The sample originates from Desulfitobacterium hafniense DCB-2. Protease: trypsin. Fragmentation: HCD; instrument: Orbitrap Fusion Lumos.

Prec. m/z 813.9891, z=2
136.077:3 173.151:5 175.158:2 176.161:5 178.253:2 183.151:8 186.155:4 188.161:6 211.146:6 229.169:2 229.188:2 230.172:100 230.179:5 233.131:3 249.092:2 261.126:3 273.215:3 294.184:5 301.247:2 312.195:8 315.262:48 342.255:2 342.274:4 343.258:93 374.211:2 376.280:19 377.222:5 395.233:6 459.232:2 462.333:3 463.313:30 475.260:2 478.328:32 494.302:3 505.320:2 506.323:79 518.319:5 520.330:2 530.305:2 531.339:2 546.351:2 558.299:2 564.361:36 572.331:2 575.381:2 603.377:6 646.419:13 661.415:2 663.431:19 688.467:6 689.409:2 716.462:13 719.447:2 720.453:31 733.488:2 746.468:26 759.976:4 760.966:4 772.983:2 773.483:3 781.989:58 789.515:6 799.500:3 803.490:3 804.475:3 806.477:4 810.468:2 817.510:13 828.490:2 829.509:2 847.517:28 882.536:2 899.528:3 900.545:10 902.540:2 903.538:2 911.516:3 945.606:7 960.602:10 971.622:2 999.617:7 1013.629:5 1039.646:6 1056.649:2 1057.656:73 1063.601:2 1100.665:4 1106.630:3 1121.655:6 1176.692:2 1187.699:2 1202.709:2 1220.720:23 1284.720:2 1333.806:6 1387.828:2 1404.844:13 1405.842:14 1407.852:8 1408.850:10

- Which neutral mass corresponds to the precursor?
  Result 1625.964 Da; calc: (m/z − 1.00728) × 2.

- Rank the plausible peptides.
  (tmt)-LYPLTM(ox)VTSK(tmt)
P(correct): 0.99
Runners-up: nothing close

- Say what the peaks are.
  230.172 → whole tag
343.258 → b1
506.323 → b2
1057.656 → y8-CH4SO
781.989 → parent-CH4SO²⁺
315.262 → a1
564.361 → y3
478.328 → a2
463.313 → y2
847.517 → y6-CH4SO
746.468 → y5-CH4SO
1220.720 → y9-CH4SO
376.280 → y1
663.431 → y4
817.510 → b5
716.462 → b4
960.602 → y7-CH4SO
900.545 → b6-CH4SO
312.195 → internal PLT
999.617 → b7-CH4SO
1121.655 → y8
789.515 → a5
603.377 → b3
688.467 → a4
294.184 → internal PLT-H2O
1100.665 → b8-CH4SO
136.077 → imm Y
911.516 → y6
799.500 → b5-H2O
459.232 → internal PLTM(ox)
558.299 → internal PLTM(ox)V
374.211 → internal YPL
546.351 → y3-H2O
575.381 → a3
810.468 → y5
475.260 → internal YPLT
1284.720 → y9
1187.699 → b9-CH4SO